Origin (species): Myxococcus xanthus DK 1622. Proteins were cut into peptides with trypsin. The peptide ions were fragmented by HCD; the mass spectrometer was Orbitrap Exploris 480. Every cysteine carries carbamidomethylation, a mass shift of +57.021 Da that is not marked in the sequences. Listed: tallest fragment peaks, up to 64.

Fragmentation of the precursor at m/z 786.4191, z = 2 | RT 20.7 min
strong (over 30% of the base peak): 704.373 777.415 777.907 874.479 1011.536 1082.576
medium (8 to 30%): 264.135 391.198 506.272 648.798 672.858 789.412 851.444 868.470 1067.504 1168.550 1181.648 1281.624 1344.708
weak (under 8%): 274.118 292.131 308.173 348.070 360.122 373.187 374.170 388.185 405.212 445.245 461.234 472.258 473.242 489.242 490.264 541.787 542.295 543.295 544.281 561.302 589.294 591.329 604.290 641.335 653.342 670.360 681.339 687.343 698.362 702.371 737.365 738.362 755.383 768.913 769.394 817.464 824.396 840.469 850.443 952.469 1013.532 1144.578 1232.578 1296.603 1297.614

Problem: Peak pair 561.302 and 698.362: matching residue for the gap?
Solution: Peak-to-peak difference 137.060; matches histidine (H), residue mass 137.059.

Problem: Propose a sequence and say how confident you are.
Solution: QVYVAHGIPTPAYR
Conf.: high
Close rivals: none close

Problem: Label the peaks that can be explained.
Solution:
VAH internal: 308.173
b(3)-H2O: 373.187
b(3)-NH3: 374.170
b(3): 391.198
b(4)-H2O: 472.258
b(4)-NH3: 473.242
y(4)-NH3: 489.242
b(4): 490.264
y(4): 506.272
y(10)++: 541.787
b(5)-H2O: 543.295
b(5)-NH3: 544.281
b(5): 561.302
y(11)++: 591.329
y(12)++: 672.858
b(6)-NH3: 681.339
y(6)-NH3: 687.343
b(6): 698.362
y(6): 704.373
b(7)-H2O: 737.365
b(7)-NH3: 738.362
b(7): 755.383
precursor-H2O++: 777.415
precursor-NH3++: 777.907
y(7): 817.464
a(8): 840.469
b(8)-NH3: 851.444
b(8): 868.470
y(8): 874.479
y(9): 1011.536
y(10): 1082.576
y(11): 1181.648
y(12): 1344.708

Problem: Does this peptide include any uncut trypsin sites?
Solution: The peptide contains none.

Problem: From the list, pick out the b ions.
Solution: b3, b4, b5, b6, b7 and b8.